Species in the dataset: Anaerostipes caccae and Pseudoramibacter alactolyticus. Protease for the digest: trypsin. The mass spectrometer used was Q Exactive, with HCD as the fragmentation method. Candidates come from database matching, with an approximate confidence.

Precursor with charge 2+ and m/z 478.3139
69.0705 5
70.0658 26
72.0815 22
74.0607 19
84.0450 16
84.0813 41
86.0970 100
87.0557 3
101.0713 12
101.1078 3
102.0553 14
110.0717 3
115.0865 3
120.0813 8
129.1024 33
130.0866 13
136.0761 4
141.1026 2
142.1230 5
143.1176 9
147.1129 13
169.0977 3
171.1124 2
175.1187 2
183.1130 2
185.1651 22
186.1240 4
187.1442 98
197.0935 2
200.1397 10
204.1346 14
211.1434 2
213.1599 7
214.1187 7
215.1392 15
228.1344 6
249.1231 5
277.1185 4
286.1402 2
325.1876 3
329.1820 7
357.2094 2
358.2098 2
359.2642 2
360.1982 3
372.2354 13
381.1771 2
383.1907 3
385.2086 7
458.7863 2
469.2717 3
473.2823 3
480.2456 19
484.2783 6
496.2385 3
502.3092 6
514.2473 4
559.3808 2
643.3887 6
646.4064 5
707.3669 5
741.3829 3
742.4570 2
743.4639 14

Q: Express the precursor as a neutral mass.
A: By the relation M = (m/z − 1.00728) × 2, M is 954.613 Da.

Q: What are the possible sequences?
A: IVPSTVVIK (very high, 98%)

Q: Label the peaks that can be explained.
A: y1+ 147.11; y3+ 359.26; y5+ 559.38; y6+ 646.41; y7+ 743.46; y7++ 372.24; b2+ 213.16; y1-H2O+ 129.10; y1-NH3+ 130.09; a2+ 185.17; int(PST) 286.14; int(VPST) 385.21; int(PSTVV) 484.28; P immonium 70.07; V immonium 72.08; T immonium 74.06; K-NH3 immonium 84.08; L/I immonium 86.10; K immonium 101.11

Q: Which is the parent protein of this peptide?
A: 4Fe-4S Mo/W bis-MGD-type domain-containing protein (HMP0721_2296, E6MJW1, Pseudoramibacter alactolyticus), residues 49 to 57.